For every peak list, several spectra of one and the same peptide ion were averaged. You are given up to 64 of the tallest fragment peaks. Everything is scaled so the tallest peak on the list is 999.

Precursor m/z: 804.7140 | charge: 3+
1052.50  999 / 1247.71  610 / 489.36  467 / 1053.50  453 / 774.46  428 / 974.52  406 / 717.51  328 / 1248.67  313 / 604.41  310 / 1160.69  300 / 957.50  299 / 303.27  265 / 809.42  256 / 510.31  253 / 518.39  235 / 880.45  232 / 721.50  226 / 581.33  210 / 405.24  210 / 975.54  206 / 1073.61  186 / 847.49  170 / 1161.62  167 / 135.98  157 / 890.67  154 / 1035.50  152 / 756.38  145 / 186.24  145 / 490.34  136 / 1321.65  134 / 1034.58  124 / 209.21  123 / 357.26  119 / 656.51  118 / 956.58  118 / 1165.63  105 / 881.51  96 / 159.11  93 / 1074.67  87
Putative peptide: HAATEANNAGDISSVQELDGEGVK
ID confidence: 99%
Mods: none | Chemical formula: C98H158N30O41 | Intensity explained: 79% | Bonds covered: 14 of 23 | Order not fixed by the main ion series: H1-A2, A3-E5, G10-D11, Q16-E17, G20-E21, G22-K24
Fragment annotation:
ion	m/z
y(3)+ +GVK	303.27
y(5)+ +GE	489.36
y(6)+ +D	604.41
y(7)+ +L	717.51
y(9)+ +QE	974.52
y(10)+ +V	1073.61
y(11)+ +S	1160.69
y(12)+ +S	1247.71
b(2)+ +HA	209.21
b(5)+ +ATE	510.31
b(6)+ +A	581.33
b(8)+ +NN	809.42
b(8)++	405.24
b(9)+ +A	880.45
b(11)+ +GD	1052.50
b(12)+ +I	1165.63
y(9)-H2O+	956.58
y(9)-NH3+	957.50
b(11)-H2O+	1034.58
b(11)-NH3+	1035.50
b(14)-H2O+	1321.65
y(5)+ 13C	490.34
b(9)+ 13C	881.51
y(9)+ 13C	975.54
b(11)+ 13C	1053.50
y(10)+ 13C	1074.67
y(11)+ 13C	1161.62
y(12)+ 13C	1248.67

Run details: Organism(s): Zea mays. How were the ions fragmented? By HCD. Fragment m/z values are accurate only to about 0.5.